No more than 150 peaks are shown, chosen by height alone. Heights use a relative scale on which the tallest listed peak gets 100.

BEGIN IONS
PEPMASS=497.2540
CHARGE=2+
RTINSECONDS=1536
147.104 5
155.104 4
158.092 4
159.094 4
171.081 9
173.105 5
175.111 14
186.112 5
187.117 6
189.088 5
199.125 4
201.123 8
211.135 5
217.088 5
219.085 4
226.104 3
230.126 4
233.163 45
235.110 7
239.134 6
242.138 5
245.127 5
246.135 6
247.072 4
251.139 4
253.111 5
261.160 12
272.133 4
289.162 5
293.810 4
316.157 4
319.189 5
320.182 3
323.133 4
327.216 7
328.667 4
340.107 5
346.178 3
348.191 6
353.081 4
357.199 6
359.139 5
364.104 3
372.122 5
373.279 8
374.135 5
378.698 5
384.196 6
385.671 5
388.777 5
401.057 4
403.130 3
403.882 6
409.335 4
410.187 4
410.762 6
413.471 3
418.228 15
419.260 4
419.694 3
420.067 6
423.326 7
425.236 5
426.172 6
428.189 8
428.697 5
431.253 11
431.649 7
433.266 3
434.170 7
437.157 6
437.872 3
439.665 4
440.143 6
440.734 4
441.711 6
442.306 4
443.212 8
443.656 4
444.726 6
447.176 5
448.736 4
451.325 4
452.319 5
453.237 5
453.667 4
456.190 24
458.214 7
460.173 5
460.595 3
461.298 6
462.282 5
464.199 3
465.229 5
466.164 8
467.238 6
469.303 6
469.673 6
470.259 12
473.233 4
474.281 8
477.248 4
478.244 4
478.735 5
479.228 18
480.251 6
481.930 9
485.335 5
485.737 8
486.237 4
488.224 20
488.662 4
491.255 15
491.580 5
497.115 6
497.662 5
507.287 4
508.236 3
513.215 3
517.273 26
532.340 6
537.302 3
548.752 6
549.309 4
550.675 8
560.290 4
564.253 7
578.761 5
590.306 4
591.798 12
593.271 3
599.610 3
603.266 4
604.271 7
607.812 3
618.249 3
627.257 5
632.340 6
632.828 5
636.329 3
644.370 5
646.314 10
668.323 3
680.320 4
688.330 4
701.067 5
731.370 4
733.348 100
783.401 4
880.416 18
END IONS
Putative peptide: LFSEVENR (99%)
Molecular formula: C43H68N12O15 | Theoretical neutral mass: 992.4927 Da | Precursor error: +0.7 ppm | Backbone bonds with an ion: 5 of 7 | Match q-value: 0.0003 | Protein match: PLU-1 family protein (TGME49_253750, S8F7G4) | Protein's organism: Toxoplasma gondii | Measured neutral mass: 992.493 Da | Order not shown by the fragments: V5-E6, N7-R8
Fragment annotation:
* 289.16 = y2
* 517.27 = y4
* 646.31 = y5
* 733.35 = y6
* 880.42 = y7
* 261.16 = b2
* 348.19 = b3
* 158.09 = y1-NH3
* 272.13 = y2-NH3
* 233.16 = a2

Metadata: Sample species: Toxoplasma gondii ME49. Sample details: extract: streptavidin enrichment of biotinylated proteins, in-gel tryptic digest. Digestion of the proteins employed trypsin.